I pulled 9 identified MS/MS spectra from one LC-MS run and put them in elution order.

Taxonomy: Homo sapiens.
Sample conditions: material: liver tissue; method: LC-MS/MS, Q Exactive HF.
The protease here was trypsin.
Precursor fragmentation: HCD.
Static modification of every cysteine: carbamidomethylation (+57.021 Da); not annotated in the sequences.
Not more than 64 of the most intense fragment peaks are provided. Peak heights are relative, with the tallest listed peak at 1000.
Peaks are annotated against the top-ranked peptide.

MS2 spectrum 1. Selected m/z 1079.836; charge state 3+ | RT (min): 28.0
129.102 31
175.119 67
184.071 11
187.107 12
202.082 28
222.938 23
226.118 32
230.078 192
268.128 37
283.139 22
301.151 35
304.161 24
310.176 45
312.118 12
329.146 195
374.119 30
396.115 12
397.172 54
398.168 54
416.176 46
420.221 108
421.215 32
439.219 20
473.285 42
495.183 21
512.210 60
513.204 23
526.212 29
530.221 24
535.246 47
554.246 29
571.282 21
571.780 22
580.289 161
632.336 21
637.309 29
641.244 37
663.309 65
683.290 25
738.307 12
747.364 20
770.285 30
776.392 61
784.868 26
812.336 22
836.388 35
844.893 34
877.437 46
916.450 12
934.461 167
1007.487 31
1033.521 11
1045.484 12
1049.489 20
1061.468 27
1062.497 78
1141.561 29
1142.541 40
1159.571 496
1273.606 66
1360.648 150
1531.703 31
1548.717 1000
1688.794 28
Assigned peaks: {"y1": 175.119, "y4": 420.221, "y5": 535.246, "y5^2": 268.128, "y6": 663.309, "y7": 776.392, "y8": 877.437, "y8^2": 439.219, "y9": 934.461, "y11": 1159.571, "y11^2": 580.289, "y12": 1273.606, "y12^2": 637.309, "y13": 1360.648, "y16": 1688.794, "y16^2": 844.893, "y9-H2O": 916.450, "y11-H2O": 1141.561, "y11-NH3": 1142.541, "y11-H2O^2": 571.282, "y11-NH3^2": 571.780, "y16-NH3^2": 836.388, "b12-H2O": 1531.703, "internal-SN-H2O": 184.071, "internal-VS": 187.107, "internal-SN": 202.082, "internal-PQ": 226.118, "internal-ND": 230.078, "internal-PQG": 283.139, "internal-VSN": 301.151, "internal-NDV": 329.146, "internal-NDVS": 416.176}
Sequence: (ac)-ICKNPESNYCLKNDVSNPQGTLQDGTSR, probability 0.85
Elemental formula: C132H213N41O50S2
Bond coverage: 11 of 27
Protein: Alcohol dehydrogenase 1A (ADH1A, P07327)
Protein positions: 103-130
Observed mass: 3236.486 Da

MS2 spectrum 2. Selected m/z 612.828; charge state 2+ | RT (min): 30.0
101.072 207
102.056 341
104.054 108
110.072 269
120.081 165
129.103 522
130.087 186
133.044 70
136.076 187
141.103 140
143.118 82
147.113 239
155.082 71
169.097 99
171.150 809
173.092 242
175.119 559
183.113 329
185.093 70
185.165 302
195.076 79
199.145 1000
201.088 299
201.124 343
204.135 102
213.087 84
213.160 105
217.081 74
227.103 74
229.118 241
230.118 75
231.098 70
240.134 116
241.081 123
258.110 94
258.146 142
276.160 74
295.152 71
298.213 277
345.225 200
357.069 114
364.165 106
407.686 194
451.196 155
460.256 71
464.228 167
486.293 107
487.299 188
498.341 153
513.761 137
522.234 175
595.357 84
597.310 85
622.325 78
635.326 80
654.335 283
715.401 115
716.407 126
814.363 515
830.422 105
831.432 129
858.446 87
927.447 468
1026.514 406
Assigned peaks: {"y1": 175.119, "y3": 345.225, "y4": 460.256, "y5": 597.310, "y6": 654.335, "y7": 814.363, "y7^2": 407.686, "y8": 927.447, "y8^2": 464.228, "y9": 1026.514, "y9^2": 513.761, "b2": 199.145, "b3": 298.213, "a2": 171.150, "internal-VL-CO": 185.165, "internal-VL": 213.160, "immonium H": 110.072, "immonium C(cam)": 133.044}
Sequence: VVVLCGHDAVR, probability 0.99
Elemental formula: C52H89N17O15S
Bond coverage: 8 of 10
Observed mass: 1223.641 Da

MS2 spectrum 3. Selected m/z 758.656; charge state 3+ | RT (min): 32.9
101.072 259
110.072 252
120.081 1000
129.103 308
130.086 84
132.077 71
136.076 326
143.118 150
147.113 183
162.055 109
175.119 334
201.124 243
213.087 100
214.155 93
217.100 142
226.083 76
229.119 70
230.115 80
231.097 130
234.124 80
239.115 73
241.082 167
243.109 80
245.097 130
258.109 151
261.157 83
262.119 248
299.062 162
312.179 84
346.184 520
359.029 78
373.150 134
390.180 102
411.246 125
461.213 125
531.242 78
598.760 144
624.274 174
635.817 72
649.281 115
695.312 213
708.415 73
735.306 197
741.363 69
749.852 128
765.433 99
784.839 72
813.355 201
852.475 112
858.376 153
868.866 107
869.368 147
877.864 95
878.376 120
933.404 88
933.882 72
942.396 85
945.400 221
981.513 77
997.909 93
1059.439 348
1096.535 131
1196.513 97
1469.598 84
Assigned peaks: {"y1": 175.119, "y3": 346.184, "y4": 461.213, "y5": 624.274, "y6": 695.312, "y7": 858.376, "y8": 945.400, "y9": 1059.439, "y10": 1196.513, "y10^2": 598.760, "y11^2": 649.281, "y13": 1469.598, "y13^2": 735.306, "y14^2": 784.839, "y15^2": 813.355, "y16^2": 877.864, "y17^2": 942.396, "b2": 262.119, "b3": 390.180, "y16-H2O^2": 868.866, "y16-NH3^2": 869.368, "y17-NH3^2": 933.882, "y18-NH3^2": 997.909, "b2-NH3": 245.097, "b3-NH3": 373.150, "a2": 234.124, "internal-QE-CO": 230.115, "internal-TH": 239.115, "internal-NQ": 243.109, "internal-QE": 258.109, "immonium Q": 101.072, "immonium H": 110.072, "immonium F": 120.081, "immonium Y": 136.076}
Sequence: FNQEEGVGDTHNSYAYDGNR as its M+1 isotope, probability 0.90
Elemental formula: C95H133N29O37
Bond coverage: 16 of 19
Protein: E3 ubiquitin-protein ligase RNF123 (RNF123, Q5XPI4)
Protein positions: 158-177
Observed mass: 2272.946 Da (M+1 peak)

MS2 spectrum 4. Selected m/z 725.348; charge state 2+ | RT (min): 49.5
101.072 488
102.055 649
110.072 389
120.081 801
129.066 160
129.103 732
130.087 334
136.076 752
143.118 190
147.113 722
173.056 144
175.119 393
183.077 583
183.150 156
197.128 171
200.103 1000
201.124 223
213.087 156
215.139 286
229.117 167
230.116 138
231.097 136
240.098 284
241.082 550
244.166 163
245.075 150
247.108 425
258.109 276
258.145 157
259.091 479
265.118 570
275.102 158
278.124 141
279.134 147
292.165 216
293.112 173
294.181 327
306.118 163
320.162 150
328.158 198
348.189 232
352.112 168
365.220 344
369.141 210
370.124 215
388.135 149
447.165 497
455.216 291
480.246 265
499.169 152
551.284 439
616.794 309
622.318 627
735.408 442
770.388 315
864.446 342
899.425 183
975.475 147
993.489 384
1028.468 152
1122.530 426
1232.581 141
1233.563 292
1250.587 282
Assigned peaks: {"y1": 147.113, "y2": 294.181, "y3": 365.220, "y4": 480.246, "y5": 551.284, "y6": 622.318, "y7": 735.408, "y8": 864.446, "y9": 993.489, "y10": 1122.530, "y11": 1250.587, "b2": 200.103, "b3": 328.158, "y1-H2O": 129.103, "y1-NH3": 130.087, "y3-NH3": 348.189, "y9-H2O": 975.475, "y11-H2O": 1232.581, "y11-NH3": 1233.563, "y11-H2O^2": 616.794, "b2-NH3": 183.077, "internal-QE-CO": 230.116, "internal-EQ(deam)-CO": 231.097, "internal-QE-H2O": 240.098, "internal-EQ(deam)-H2O": 241.082, "internal-QE": 258.109, "internal-EQ(deam)": 259.091, "internal-EQ(deam)E-H2O": 370.124, "internal-EQ(deam)E": 388.135, "immonium Q": 101.072, "immonium E": 102.055, "immonium F": 120.081}
Sequence: AQQEQ(deam)ELAADAFK, probability 0.99
Elemental formula: C62H96N16O24
Bond coverage: 11 of 12
Protein: Glucosidase 2 subunit beta (PRKCSH, P14314)
Protein positions: 207-219
Observed mass: 1448.681 Da

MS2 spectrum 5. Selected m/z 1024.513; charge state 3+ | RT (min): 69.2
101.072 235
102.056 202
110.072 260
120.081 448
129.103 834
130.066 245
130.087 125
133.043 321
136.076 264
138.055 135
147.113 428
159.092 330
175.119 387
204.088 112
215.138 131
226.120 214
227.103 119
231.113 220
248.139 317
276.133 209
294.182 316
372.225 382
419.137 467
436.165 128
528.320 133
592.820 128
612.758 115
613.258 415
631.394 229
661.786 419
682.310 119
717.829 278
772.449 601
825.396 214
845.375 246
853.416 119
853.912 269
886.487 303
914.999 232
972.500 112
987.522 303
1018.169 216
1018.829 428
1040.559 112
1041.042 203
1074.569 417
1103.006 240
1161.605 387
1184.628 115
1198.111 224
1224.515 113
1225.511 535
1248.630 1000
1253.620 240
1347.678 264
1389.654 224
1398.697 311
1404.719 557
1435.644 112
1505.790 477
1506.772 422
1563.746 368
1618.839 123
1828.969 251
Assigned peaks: {"y1": 147.113, "y3": 372.225, "y4": 528.320, "y6": 772.449, "y7": 886.487, "y8": 987.522, "y9": 1074.569, "y10": 1161.605, "y11": 1248.630, "y12": 1347.678, "y13": 1404.719, "y14": 1505.790, "y15": 1618.839, "y17": 1828.969, "y17^2": 914.999, "y18^2": 972.500, "y19^2": 1041.042, "b2": 276.133, "b3": 436.165, "b25^2": 1398.697, "y1-H2O": 129.103, "y1-NH3": 130.087, "b3-NH3": 419.137, "b7-NH3": 845.375, "b10-H2O": 1224.515, "b10-NH3": 1225.511, "b10-H2O^2": 612.758, "b10-NH3^2": 613.258, "b11-NH3^2": 661.786, "b12-NH3": 1435.644, "b12-H2O^2": 717.829, "b14-NH3^2": 825.396, "b15-H2O^2": 853.416, "b15-NH3^2": 853.912, "b25-H2O^2": 1389.654, "a1": 101.072, "a2": 248.139, "parent-H2O^3": 1018.169, "internal-LT": 215.138, "internal-PQ": 226.120, "immonium H": 110.072, "immonium F": 120.081, "immonium C(cam)": 133.043}
Sequence: QFCLQNAQHDPLLTGVSSSTNPFRPQK as its M+1 isotope, probability 0.85
Elemental formula: C133H208N40O42S
Bond coverage: 19 of 26
Observed mass: 3070.517 Da (M+1 peak)

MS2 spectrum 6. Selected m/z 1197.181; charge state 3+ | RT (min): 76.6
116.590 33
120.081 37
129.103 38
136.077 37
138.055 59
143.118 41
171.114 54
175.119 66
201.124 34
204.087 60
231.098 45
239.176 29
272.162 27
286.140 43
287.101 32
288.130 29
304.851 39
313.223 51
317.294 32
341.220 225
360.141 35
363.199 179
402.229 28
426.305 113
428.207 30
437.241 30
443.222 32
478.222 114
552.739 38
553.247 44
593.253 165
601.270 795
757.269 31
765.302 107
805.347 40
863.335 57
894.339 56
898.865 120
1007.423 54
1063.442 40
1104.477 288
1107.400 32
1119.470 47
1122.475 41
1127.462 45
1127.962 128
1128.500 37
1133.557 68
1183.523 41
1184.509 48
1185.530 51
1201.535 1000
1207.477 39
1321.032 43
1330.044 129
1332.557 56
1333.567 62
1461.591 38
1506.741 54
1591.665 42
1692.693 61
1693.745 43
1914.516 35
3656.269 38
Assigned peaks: {"y1": 175.119, "y3": 363.199, "y4": 478.222, "y5": 593.253, "y7": 765.302, "y8": 894.339, "y9": 1007.423, "y10": 1104.477, "y10^2": 552.739, "y11": 1201.535, "y11^2": 601.270, "y12": 1332.557, "y13": 1461.591, "y5-H2O^2": 288.130, "y11-H2O": 1183.523, "y11-NH3": 1184.509, "internal-GL-CO": 143.118, "internal-GL": 171.114, "internal-VT": 201.124, "internal-TE": 231.098, "internal-AVT": 272.162, "internal-GID": 286.140, "internal-GLGI": 341.220, "internal-TEE": 360.141, "internal-PPLE": 437.241, "y12+i": 1333.567}
Sequence: (ac)-LGLGIDEDDPTADDTSAAVTEEMPPLEGDDDTSR, probability 0.90
Elemental formula: C146H229N37O66S
Bond coverage: 11 of 33
Protein: Heat shock protein HSP 90-alpha (HSP90AA1, P07900)
Protein positions: 694-727
Observed mass: 3588.521 Da

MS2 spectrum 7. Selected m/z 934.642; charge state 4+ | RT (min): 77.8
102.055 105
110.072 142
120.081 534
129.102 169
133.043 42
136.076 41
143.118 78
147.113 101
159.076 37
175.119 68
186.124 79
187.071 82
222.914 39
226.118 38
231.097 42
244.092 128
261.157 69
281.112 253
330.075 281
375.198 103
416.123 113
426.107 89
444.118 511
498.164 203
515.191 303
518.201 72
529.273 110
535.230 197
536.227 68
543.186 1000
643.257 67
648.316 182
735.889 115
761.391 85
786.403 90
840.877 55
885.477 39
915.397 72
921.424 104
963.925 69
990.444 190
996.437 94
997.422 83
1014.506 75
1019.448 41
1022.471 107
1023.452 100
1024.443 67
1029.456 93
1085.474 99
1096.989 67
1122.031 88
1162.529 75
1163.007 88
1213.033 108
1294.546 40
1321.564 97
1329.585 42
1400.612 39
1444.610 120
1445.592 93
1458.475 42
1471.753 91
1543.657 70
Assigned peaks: {"y1": 147.113, "y2": 261.157, "y3": 375.198, "y4": 535.230, "y5": 648.316, "y6": 761.391, "y7": 921.424, "y8": 1022.471, "y10": 1329.585, "y11": 1444.610, "y12": 1543.657, "y13^2": 840.877, "y15^2": 963.925, "y17^2": 1085.474, "y1-H2O": 129.102, "y4-NH3": 518.201, "y16-NH3^2": 1019.448, "internal-GEG": 244.092, "immonium E": 102.055, "immonium H": 110.072, "immonium F": 120.081, "immonium C(cam)": 133.043}
Sequence: (carb)-CGENVVGEGTGCTAMDQVFHVDCFTCIICNNK, probability 0.90
Elemental formula: C151H235N45O54S6
Bond coverage: 14 of 31
Protein: Lipoma-preferred partner (LPP, Q93052)
Protein positions: 419-450
Observed mass: 3734.539 Da

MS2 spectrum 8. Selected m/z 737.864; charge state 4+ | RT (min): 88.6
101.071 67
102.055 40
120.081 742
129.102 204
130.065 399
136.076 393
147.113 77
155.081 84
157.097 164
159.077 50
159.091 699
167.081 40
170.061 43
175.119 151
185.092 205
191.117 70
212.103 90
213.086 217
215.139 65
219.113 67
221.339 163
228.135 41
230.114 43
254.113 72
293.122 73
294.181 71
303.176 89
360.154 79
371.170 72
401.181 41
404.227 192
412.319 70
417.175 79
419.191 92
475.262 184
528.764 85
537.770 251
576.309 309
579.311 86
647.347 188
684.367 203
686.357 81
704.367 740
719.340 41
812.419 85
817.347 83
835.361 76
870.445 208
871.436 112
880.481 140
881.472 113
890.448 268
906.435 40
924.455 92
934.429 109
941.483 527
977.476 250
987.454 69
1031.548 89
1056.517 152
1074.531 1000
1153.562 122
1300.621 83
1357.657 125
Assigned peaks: {"y1": 175.119, "y3": 303.176, "y4": 404.227, "y5": 475.262, "y6": 576.309, "y7": 647.347, "y8": 704.367, "y9": 890.448, "y10": 977.476, "y11": 1074.531, "y11^2": 537.770, "b6": 684.367, "b7": 870.445, "b8": 941.483, "b10": 1153.562, "b11": 1300.621, "b12": 1357.657, "y8-H2O": 686.357, "y11-H2O": 1056.517, "y11-H2O^2": 528.764, "b8-NH3": 924.455, "b13-NH3^2": 719.340, "internal-GP": 155.081, "internal-PS-CO": 157.097, "internal-TG": 159.077, "internal-PS-H2O": 167.081, "internal-PS": 185.092, "internal-GAT-H2O": 212.103, "internal-PD": 213.086, "internal-GAT": 230.114, "internal-PDF": 360.154, "internal-PSW": 371.170, "internal-PDFG": 417.175, "internal-PSSF": 419.191, "immonium Q": 101.071, "immonium F": 120.081, "immonium W": 159.091}
Sequence: KLQQADWAPDFGPSSFVPSWGATATGAR, probability 0.99
Elemental formula: C134H194N36O40
Bond coverage: 16 of 27
Protein: Formimidoyltransferase-cyclodeaminase (FTCD, O95954)
Protein positions: 152-179
Observed mass: 2947.427 Da

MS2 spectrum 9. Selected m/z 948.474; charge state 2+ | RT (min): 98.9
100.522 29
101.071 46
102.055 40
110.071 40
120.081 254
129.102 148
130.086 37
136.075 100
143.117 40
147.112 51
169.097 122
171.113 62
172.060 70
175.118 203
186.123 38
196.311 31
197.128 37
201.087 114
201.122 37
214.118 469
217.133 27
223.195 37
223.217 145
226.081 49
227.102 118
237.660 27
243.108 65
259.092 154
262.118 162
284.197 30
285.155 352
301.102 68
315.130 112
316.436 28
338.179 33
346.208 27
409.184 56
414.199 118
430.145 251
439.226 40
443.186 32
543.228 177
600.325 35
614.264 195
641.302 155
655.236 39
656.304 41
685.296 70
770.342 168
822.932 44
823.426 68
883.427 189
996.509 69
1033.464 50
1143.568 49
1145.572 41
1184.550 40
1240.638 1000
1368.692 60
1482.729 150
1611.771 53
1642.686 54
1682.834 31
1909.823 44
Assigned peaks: {"y1": 175.118, "y2": 338.179, "y3": 439.226, "y5": 641.302, "y6": 770.342, "y7": 883.427, "y8": 996.509, "y9": 1143.568, "y10": 1240.638, "y11": 1368.692, "y12": 1482.729, "y13": 1611.771, "y14": 1682.834, "b2": 214.118, "b3": 285.155, "b4": 414.199, "b6": 656.304, "a2": 186.123, "internal-VA-CO": 143.117, "internal-VA": 171.113, "internal-AE": 201.087, "internal-NQ": 243.108, "internal-AENQ": 443.186, "immonium Q": 101.071, "immonium E": 102.055, "immonium F": 120.081, "immonium Y": 136.075}
Sequence: (carb)-AVAENQPFLIEAMTYR, probability 0.99
Elemental formula: C84H130N22O26S
Bond coverage: 13 of 15
Protein: 2-oxoisovalerate dehydrogenase subunit alpha, mitochondrial (BCKDHA, P12694)
Protein positions: 317-332
Observed mass: 1894.933 Da